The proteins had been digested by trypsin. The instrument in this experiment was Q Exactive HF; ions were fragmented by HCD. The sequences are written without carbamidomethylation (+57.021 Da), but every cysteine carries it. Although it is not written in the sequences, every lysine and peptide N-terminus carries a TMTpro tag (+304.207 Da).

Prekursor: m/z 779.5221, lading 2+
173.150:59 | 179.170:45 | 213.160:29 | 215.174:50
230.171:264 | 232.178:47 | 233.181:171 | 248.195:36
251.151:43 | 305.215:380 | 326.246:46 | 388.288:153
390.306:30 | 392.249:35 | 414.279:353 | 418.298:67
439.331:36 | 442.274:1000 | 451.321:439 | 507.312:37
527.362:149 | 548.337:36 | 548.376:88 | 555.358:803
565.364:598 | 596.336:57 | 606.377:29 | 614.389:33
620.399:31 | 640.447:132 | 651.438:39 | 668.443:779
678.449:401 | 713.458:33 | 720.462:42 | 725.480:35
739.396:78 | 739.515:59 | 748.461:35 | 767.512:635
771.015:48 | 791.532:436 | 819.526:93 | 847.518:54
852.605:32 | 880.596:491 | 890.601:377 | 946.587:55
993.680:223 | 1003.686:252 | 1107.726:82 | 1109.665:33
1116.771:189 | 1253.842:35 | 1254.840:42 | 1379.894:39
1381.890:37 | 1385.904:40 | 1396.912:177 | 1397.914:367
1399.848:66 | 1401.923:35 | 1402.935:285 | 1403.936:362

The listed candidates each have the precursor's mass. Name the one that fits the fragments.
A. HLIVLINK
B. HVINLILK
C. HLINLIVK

Answer A: HLIVLINK. Matched b and y fragment ions: 14 for A, 4 for B and 8 for C.

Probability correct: 99%
Explained peaks: {"213.16": "internal IV", "305.22": "tag ion", "326.25": "internal LIV", "414.28": "a1+", "439.33": "internal LIVL", "442.27": "b1+", "451.32": "y1+", "527.36": "a2+", "548.34": "y2-NH3+", "555.36": "b2+", "565.36": "y2+", "640.45": "a3+", "668.44": "b3+", "678.45": "y3+", "739.52": "a4+", "767.51": "b4+", "771.02": "prec-NH3++", "791.53": "y4+", "852.61": "a5+", "880.60": "b5+", "890.60": "y5+", "993.68": "b6+", "1003.69": "y6+", "1107.73": "b7+", "1116.77": "y7+"}